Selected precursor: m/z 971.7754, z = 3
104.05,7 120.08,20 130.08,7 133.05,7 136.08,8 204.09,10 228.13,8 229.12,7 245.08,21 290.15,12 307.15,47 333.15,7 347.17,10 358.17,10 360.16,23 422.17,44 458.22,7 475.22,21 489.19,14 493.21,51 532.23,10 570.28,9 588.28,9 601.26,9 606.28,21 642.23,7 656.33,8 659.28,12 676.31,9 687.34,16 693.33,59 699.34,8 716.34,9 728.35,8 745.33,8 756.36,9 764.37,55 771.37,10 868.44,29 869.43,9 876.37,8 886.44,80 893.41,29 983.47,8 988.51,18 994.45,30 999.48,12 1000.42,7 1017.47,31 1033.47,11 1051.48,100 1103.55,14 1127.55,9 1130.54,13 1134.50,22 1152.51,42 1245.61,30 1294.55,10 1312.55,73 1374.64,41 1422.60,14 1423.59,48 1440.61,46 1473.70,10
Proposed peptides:
#1 AAFGQGSGPIMLDEVQC(+57.02)TGTEASLADC(+57.02)K	confident
Modifications: carbamidomethylation on C17 and carbamidomethylation on C27
Monoisotopic mass: 2912.2990 Da
Protein: Galectin-3-binding protein (LGALS3BP, Q08380)
Position in protein: 77-104
Protein's organism: Homo sapiens
Observed mass: 2912.304 Da
Fragment annotation:
1051.48: y10
886.44: b10
1312.55: y12
693.33: y6
764.37: y7
493.21: y4
1423.59: y13-NH3
307.15: y2
1440.61: y13
422.17: y3
1152.51: y11
1374.64: b14
1017.47: b11
1245.61: b13
994.45: y9
893.41: y8
868.44: b10-H2O
360.16: internal MLD
1134.50: y11-H2O
606.28: y5
245.08: internal DE
475.22: b5
120.08: imm(F)
1422.60: y13-H2O
659.28: b8-NH3
290.15: b3
999.48: b11-H2O
1033.47: y10-H2O
1473.70: b15
1294.55: y12-H2O
347.17: b4
869.43: b10-NH3
676.31: b8
588.28: y5-H2O
228.13: internal VQ
876.37: y8-NH3
229.12: internal LD
333.15: internal FGQ
104.05: imm(M)

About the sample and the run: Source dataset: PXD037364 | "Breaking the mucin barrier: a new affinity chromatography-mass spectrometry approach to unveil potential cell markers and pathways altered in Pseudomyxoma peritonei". Species in the dataset: Homo sapiens and Trypanosoma cruzi cruzi. The sample was digested using trypsin. The instrument used was TripleTOF 6600.